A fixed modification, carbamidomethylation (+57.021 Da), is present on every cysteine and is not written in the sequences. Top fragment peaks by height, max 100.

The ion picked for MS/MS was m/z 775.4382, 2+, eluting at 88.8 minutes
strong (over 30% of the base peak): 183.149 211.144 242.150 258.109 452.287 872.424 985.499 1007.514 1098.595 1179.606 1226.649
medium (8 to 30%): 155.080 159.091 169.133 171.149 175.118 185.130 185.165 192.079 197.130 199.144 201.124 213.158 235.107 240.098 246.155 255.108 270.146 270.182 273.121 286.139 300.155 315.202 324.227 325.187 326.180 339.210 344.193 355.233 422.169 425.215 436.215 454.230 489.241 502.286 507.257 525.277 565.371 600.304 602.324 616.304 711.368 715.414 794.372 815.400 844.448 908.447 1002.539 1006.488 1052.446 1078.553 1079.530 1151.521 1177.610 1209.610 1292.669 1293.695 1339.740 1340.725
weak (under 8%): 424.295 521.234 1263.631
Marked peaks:
175.118 y1
616.304 y6
815.400 y8
872.424 y9
985.499 y10
1098.595 y11
1226.649 y12
1339.740 y13
211.144 b2
324.227 b3
452.287 b4
565.371 b5
1209.610 y12-NH3
183.149 a2
424.295 a4
240.098 int AEG-H2O
242.150 int IGA
258.109 int AEG
355.233 int LIQ
Proposed peptide: PLIQIIGAQPAEGSR
Estimated probability: 99%
Monoisotopic mass: 1548.8624 Da | Matched intensity: 48% | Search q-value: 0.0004 | Specificity: one end was not made by the enzyme | Order taken from the database: P1-L2, A8-Q9, P10-S14

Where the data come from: The specimen is from Cupriavidus metallidurans CH34. The sample: medium: Tris-buffered mineral salt medium with sodium gluconate. Enzyme: trypsin. MS/MS on Orbitrap Exploris 480, fragmentation by HCD.